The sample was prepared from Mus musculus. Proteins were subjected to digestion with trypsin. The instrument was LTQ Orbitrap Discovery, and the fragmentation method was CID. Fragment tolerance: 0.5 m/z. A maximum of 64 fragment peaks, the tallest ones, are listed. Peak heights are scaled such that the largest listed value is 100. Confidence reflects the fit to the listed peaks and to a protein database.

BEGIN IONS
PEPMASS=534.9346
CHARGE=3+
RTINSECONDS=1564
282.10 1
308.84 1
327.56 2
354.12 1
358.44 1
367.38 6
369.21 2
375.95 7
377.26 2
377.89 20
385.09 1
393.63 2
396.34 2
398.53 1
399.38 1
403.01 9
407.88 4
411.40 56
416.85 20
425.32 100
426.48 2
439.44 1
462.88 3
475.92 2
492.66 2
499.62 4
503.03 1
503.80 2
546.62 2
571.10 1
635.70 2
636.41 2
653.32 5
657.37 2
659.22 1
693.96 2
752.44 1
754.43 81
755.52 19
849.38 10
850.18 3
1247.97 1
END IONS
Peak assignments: 754.43: y6, 377.89: y6 2+, 475.92: y8 2+, 462.88: y11 3+, 653.32: b5, 375.95: b6 2+, 849.38: b7, 425.32: b7 2+, 755.52: y6 isotope
First choice: SEH[+57.0215]KNPVPQC[+57.0215]PPR
Conf.: 30%
Other possibilities: SEHK[+57.0215]NPVPQC[+57.0215]PPR (25%); [+57.0215]-SEHKNPVPQC[+57.0215]PPR (15%)
Positional isomers that this scan does not fully resolve.
Neutral mass: 1601.782 Da